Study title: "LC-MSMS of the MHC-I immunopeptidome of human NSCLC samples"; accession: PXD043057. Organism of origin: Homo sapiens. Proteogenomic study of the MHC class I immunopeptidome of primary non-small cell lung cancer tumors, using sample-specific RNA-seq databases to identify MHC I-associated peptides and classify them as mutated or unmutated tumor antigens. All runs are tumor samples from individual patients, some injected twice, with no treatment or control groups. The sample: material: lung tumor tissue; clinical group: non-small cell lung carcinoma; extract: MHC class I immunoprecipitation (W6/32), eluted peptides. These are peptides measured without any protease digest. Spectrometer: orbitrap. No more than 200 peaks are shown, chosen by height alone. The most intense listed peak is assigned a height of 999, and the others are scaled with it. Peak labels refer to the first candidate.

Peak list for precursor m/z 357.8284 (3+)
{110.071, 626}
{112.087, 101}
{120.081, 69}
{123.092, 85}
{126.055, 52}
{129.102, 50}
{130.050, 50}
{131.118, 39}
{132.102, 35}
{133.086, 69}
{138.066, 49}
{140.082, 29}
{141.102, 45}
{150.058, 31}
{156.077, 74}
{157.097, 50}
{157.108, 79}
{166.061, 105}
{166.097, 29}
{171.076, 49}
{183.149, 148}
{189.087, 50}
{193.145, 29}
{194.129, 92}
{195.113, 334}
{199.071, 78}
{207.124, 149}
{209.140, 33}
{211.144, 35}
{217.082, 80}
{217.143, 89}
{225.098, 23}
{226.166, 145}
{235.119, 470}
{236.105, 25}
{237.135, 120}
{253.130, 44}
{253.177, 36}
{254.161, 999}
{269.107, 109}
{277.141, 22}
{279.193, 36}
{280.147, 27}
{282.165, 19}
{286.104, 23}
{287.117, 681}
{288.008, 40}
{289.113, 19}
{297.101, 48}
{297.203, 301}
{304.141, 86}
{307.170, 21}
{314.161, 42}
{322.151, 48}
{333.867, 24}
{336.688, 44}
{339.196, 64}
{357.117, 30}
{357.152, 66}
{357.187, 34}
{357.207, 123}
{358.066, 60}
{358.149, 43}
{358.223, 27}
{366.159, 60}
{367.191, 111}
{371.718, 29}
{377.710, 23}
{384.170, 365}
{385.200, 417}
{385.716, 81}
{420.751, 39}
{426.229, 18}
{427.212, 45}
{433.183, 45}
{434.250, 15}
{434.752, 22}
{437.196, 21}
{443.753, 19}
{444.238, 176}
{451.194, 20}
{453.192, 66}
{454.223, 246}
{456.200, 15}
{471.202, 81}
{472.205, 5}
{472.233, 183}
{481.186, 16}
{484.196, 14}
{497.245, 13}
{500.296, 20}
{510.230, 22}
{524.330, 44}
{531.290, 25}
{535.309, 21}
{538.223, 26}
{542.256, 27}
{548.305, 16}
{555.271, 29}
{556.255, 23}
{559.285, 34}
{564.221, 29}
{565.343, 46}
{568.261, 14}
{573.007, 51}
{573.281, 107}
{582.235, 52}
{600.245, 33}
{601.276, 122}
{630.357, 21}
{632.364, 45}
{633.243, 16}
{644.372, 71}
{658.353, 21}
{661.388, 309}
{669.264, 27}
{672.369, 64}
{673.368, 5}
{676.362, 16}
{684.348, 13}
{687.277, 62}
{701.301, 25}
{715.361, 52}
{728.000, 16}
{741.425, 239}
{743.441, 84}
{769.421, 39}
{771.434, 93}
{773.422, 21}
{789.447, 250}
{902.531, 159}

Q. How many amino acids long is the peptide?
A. A total of 9 residues.

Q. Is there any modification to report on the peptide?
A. Nope.

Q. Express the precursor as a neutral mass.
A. Subtract 1.00728 from the m/z and multiply the result by 3: 1070.463 Da.

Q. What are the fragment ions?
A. 150.058 (y1); 287.117 (y2); 384.170 (y3); 471.202 (y4); 236.105 (y4 2+); 600.245 (y5); 687.277 (y6); 254.161 (b2); 385.200 (b3); 472.233 (b4); 601.276 (b5); 269.107 (y2-H2O); 366.159 (y3-H2O); 453.192 (y4-H2O); 582.235 (y5-H2O); 669.264 (y6-H2O); 237.135 (b2-NH3); 367.191 (b3-H2O); 454.223 (b4-H2O); 226.166 (a2); 444.238 (a4); 573.281 (a5); 189.087 (internal-SE-CO); 199.071 (internal-SE-H2O); 207.124 (internal-PH-CO); 217.082 (internal-SE); 235.119 (internal-PH); 304.141 (internal-SPH-H2O); 322.151 (internal-SPH); 451.194 (internal-ESPH); 110.071 (Imm-H); 112.087 (Imm-R-NH3); 472.205 (y4 13C)

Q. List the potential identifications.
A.
  RPMSESPHM	confident

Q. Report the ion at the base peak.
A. m/z 254.161: b2, the first 2 residues (RP), charge 1+.

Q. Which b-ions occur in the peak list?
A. b2, b3, b4 and b5.

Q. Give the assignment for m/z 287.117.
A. For m/z 287.117, the assignment is y2: the last 2 residues (HM), charge 1+.

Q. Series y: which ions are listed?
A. y1, y2, y3, y4, y5 and y6.